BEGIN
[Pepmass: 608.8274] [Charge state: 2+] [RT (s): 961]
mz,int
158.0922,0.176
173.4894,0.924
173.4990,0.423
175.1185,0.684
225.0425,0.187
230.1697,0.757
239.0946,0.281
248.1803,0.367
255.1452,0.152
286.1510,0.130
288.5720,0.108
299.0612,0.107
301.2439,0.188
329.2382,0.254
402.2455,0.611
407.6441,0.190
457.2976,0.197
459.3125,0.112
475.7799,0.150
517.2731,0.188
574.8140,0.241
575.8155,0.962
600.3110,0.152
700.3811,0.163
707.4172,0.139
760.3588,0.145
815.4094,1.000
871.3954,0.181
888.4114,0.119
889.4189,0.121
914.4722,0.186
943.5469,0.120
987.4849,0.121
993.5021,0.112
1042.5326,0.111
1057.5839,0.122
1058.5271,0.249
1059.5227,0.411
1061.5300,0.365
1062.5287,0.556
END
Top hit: [TMT6plex]-VQNEDVQR
Reliability: 0.99
PTMs: a TMT 6/10/11-plex tag on the N-terminus
Monoisotopic mass: 1215.6411 Da
Error: -0.7 ppm
Share of listed intensity explained: 46%
Bond coverage: 6 of 7
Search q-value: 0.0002
Marked peaks: [(158.0922, "y1-NH3"), (175.1185, "y1"), (230.1697, "cleaved tag"), (286.1510, "y2-NH3"), (301.2439, "a1"), (329.2382, "b1"), (402.2455, "y3"), (457.2976, "b2"), (517.2731, "y4"), (600.3110, "p-NH3^2+"), (700.3811, "b4"), (760.3588, "y6"), (815.4094, "b5"), (871.3954, "y7-NH3"), (888.4114, "y7"), (889.4189, "y7 M+1"), (914.4722, "b6"), (1042.5326, "b7")]

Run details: The sample was sourced from Sus scrofa domesticus. Experimental condition: strain: Large White; material: myocardial tissue. Protein cleavage by trypsin. Mass spectrometer: Orbitrap Fusion. Fragmentation method: HCD.